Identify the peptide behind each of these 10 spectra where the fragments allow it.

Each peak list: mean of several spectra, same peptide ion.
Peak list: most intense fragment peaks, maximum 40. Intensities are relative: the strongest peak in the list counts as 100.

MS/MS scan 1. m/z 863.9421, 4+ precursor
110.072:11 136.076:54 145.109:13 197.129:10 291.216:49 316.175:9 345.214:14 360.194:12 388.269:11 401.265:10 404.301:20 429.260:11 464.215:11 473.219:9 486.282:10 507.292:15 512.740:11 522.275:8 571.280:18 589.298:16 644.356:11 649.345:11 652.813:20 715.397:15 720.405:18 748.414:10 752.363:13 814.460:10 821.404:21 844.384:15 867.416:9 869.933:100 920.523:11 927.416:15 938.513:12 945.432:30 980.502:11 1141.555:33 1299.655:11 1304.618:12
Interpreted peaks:
y1 +K[+144.1021] 291.216
y3 +SE 507.292
y7 938.513
y14^2 821.404
y15^2 +P 869.933
b7 844.384
b8 +T 945.432
b10 +PV 1141.555
b11 +Y 1304.618
b8-H2O 927.416
internal PV 197.129
internal PVY 360.194
Imm-H 110.072
Imm-Y 136.076
tag ion 145.109
Assignment: [+144.1021]-SPEEGAETPVYLALLPPDAEGPHGQFVSEK[+144.1021]
Conf.: 90%
Next best: none close
Theoretical neutral mass: 3451.7391 Da
Bonds covered: 9 of 29
Order not shown by the fragments: S1-E7, P9-V10, L12-L15, P17-H23, G24-V27, S28-E29

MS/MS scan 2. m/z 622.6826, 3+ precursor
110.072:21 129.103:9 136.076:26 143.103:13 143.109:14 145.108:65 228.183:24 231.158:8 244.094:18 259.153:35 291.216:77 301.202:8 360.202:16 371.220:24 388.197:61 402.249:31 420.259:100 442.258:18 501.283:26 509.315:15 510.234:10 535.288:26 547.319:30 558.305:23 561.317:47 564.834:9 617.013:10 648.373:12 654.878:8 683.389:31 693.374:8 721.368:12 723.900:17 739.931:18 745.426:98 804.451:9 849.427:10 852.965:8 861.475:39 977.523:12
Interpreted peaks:
y1 +K[+144.1021] 291.216
y2 +E 420.259
y3 +D 535.288
y4 +L 648.373
y5 +P 745.426
y6^2 +K[+144.1021] 509.315
y8^2 +YQ 654.878
y9^2 +G 683.389
y10^2 +I 739.931
y11^2 +E 804.451
b1 +[+144.1021]-N 259.153
b2 +E 388.197
b3 +I 501.283
b4 +G 558.305
b5 +Y 721.368
b6 +Q 849.427
b7^2 +K[+144.1021] 561.317
b10^2 +PLD 723.900
y2-H2O 402.249
y7-NH3^2 564.834
a1 231.158
a2 360.202
a5 693.374
p-NH3^3 617.013
Imm-Y 136.076
tag ion 145.108
Assignment: [+144.1021]-NEIGYQK[+144.1021]PLDEK[+144.1021]
Conf.: 99%
Next best: none close
Theoretical neutral mass: 1865.0260 Da
Bonds covered: 11 of 11
Source protein: DNA/RNA-binding protein ALBA2 (ALBA2, Q8IDN4)
Location: 148-159
Order not shown by the fragments: none

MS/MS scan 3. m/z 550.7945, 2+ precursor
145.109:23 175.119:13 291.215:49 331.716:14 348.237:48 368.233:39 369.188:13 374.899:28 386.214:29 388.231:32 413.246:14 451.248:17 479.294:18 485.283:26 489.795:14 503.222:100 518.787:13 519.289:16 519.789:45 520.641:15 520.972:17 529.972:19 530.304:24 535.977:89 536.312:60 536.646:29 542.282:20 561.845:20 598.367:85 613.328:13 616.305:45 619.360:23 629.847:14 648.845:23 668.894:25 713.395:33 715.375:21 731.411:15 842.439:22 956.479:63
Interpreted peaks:
y1 +R 175.119
y3 +PN 386.214
y4 +V 485.283
y5 +I 598.367
y6 +D 713.395
y7 +E 842.439
b3 +[+144.1021]-NED 503.222
b4 +I 616.305
b5 +V 715.375
y3-NH3 369.188
p-NH3^2 542.282
tag ion 145.109
Assignment: [+144.1021]-NEDIVPNR
Conf.: 99%
Next best: none close
Theoretical neutral mass: 1099.5744 Da
Bonds covered: 6 of 7
Order not shown by the fragments: P6-N7

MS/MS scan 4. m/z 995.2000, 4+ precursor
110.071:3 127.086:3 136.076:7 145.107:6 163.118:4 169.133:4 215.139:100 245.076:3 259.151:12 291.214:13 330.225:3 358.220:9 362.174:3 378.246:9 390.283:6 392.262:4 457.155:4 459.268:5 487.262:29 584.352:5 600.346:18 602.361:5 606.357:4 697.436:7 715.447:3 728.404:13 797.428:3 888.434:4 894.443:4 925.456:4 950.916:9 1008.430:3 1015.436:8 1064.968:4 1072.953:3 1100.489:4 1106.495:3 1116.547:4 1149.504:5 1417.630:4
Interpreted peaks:
y2 +PV 215.139
y3 +M[+15.9949] 362.174
b1 +[+144.1021]-N 259.151
b2 +V 358.220
b3 +E 487.262
b4 +L 600.346
b5 +Q 728.404
b6 +C[+57.0215] 888.434
b8 +LD 1116.547
b11 +ADD 1417.630
b26^3 1106.495
b27^3 +E 1149.504
a2 330.225
a3 459.268
internal DE 245.076
Imm-Y 136.076
tag ion 145.107
Assignment: [+144.1021]-NVELQC[+57.0215]LDADDAK[+144.1021]ATFDEEEGRDEYDEVAM[+15.9949]PV
Conf.: 90%
Next best: none close
Theoretical neutral mass: 3976.7710 Da
Bonds covered: 12 of 31
Order not shown by the fragments: L7-D8, A9-D11, A12-D26, V28-A29, P31-V32

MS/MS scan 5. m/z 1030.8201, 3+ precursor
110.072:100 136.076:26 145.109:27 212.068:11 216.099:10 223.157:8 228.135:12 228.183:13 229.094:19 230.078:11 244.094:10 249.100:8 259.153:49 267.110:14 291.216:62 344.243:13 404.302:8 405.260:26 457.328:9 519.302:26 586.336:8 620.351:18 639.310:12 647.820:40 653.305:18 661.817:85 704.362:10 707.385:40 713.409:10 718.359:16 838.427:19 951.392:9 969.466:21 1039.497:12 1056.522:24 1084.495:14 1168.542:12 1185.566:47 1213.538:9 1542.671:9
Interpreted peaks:
y1 +K[+144.1021] 291.216
y2 +N 405.260
y3 +N 519.302
y4 +T 620.351
y5 +S 707.385
y6 +M 838.427
y7 +M 969.466
y8 +D 1084.495
y9 +E 1213.538
y12 +NNT 1542.671
b1 +[+144.1021]-N 259.153
b5 713.409
b8 +NND 1056.522
b9 +E 1185.566
b10^2 +H 661.817
b11^2 +I 718.359
b8-NH3 1039.497
b9-NH3 1168.542
b10-NH3^2 653.305
a2 344.243
a3 457.328
internal NT 216.099
internal LN 228.135
internal NN 229.094
internal ND 230.078
internal EH-H2O 249.100
internal EH 267.110
Imm-H 110.072
tag ion 145.109
Assignment: [+144.1021]-NILNNNNDEHIINNTEDMMSTNNK[+144.1021]
Conf.: 99%
Next best: none close
Theoretical neutral mass: 3089.4386 Da
Bonds covered: 16 of 23
Order not shown by the fragments: I2-N5, N6-D8, N13-T15

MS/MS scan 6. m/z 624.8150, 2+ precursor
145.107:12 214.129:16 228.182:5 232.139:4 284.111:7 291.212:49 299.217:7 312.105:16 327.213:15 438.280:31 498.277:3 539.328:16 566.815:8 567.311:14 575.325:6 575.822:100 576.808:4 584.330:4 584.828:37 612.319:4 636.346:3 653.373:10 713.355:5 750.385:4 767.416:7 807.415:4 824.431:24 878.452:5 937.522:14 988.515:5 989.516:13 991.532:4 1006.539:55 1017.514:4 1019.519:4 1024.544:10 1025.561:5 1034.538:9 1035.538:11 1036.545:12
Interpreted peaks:
y1 +K[+144.1021] 291.212
y2 +F 438.280
y3 +T 539.328
y4 +N 653.373
y5 +N 767.416
y6 +G 824.431
y7 +L 937.522
b1 +[+144.1021]-S[+79.9663] 312.105
y4-NH3 636.346
y5-NH3 750.385
y6-NH3 807.415
b2-H3PO4 327.213
b4-H3PO4 498.277
b5-H3PO4 612.319
a1 284.111
p-H3PO4^2 575.822
tag ion 145.107
Assignment: [+144.1021]-S[+79.9663]LGNNTFK[+144.1021]
Conf.: 99%
Next best: none close
Theoretical neutral mass: 1247.6155 Da
Bonds covered: 7 of 7
Order not shown by the fragments: none

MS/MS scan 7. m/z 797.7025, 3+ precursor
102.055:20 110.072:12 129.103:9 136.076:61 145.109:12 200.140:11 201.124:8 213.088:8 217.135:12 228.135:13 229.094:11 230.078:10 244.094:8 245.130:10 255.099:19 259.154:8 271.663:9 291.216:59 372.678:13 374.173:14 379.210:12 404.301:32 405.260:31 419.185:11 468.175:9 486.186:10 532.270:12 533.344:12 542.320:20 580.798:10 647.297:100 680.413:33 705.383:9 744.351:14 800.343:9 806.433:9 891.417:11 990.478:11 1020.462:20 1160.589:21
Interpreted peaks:
y1 +K[+144.1021] 291.216
y2 +N 405.260
y3 +H 542.320
y3^2 271.663
y4 +Y 705.383
y5 +T 806.433
b1 +[+144.1021]-N 259.154
b2 +C[+57.0215] 419.185
b3 +L 532.270
b4 +D 647.297
b5 +P 744.351
b6 +F 891.417
b7 +E 1020.462
y7-H3PO4 990.478
y9-H3PO4 1160.589
y9-H3PO4^2 580.798
internal DP 213.088
internal PF-CO 217.135
internal PF 245.130
internal PFE 374.173
Imm-E 102.055
Imm-H 110.072
Imm-Y 136.076
tag ion 145.109
Assignment: [+144.1021]-NC[+57.0215]LDPFELGLS[+79.9663]DTYHNK[+144.1021]
Conf.: 95%
Next best: none close
Theoretical neutral mass: 2390.0857 Da
Bonds covered: 12 of 16
Order not shown by the fragments: L8-D12

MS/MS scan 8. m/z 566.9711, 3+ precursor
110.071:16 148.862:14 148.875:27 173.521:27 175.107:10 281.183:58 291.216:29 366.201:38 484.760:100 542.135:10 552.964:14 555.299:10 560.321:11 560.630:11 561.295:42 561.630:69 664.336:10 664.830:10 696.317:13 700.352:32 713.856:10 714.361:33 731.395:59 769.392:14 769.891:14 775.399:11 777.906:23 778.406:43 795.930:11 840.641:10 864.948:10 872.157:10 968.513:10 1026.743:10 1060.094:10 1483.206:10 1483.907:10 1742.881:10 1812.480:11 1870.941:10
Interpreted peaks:
y1 +K[+144.1021] 291.216
y3^2 +NR 281.183
y6 +MFE 968.513
y6^2 484.760
y9^2 +PFD 664.336
b5 731.395
b5^2 366.201
b5-NH3 714.361
p-NH3^3 561.295
p-NH3^3 isotope 561.630
y9^2 isotope 664.830
Assignment: [+144.1021]-RAPFDMFENRK[+144.1021]
Conf.: 90%
Next best: none close
Theoretical neutral mass: 1697.8915 Da
Bonds covered: 4 of 10
Order not shown by the fragments: R1-A2, P3-D5, M6-E8, N9-R10

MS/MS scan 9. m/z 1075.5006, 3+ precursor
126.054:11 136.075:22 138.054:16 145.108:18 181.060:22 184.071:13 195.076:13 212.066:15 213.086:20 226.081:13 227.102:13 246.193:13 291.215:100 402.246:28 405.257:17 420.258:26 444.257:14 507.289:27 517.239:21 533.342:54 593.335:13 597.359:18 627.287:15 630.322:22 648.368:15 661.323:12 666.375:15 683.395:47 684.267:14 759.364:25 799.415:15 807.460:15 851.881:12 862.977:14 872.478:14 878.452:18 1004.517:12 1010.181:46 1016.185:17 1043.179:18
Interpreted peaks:
y1 +K[+144.1021] 291.215
y2 +E 420.258
y3 +I 533.342
y4 +D 648.368
y6 +TE 878.452
y11^2 807.460
b9^2 684.267
y2-H2O 402.246
y12-H2O^2 862.977
b4-H3PO4 597.359
tag ion 145.108
Assignment: [+144.1021]-NRIS[+79.9663]S[+79.9663]DEFNDEHNK[+144.1021]IVTEDIEK[+144.1021]
Conf.: 75%
Next best: [+144.1021]-NRIS[+79.9663]SDEFNDEHNK[+144.1021]IVT[+79.9663]EDIEK[+144.1021] (5%); [+144.1021]-NRISS[+79.9663]DEFNDEHNK[+144.1021]IVT[+79.9663]EDIEK[+144.1021] (5%)
Localization is not certain.

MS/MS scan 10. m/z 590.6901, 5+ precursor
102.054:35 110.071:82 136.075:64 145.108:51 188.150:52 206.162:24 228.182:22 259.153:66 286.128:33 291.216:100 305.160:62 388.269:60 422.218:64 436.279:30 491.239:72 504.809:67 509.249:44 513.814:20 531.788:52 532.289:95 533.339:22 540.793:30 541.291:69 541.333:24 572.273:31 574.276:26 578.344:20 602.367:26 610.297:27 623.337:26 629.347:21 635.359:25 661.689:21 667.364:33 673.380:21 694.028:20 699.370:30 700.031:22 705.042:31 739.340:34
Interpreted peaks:
y1 +K[+144.1021] 291.216
y3 +LE 533.339
y12^3 623.337
b1 +[+144.1021]-N 259.153
b2 +Y 422.218
b3 +S 509.249
b4 +T 610.297
b5 +E 739.340
y4-H3PO4 602.367
y6-H3PO4^2 436.279
y7-H3PO4^2 504.809
y8-H3PO4^2 578.344
y9-H3PO4^2 635.359
b3-H2O 491.239
Imm-E 102.054
Imm-H 110.071
Imm-Y 136.075
tag ion 145.108
Assignment: [+144.1021]-NYSTENNDNK[+144.1021]NNFHIRS[+79.9663]LEK[+144.1021]
Conf.: 99%
Next best: none close
Theoretical neutral mass: 2948.4143 Da
Bonds covered: 8 of 19
Order not shown by the fragments: N6-D8, N9-S17, L18-E19

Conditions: Sample species: Plasmodium falciparum. Frag. method: HCD.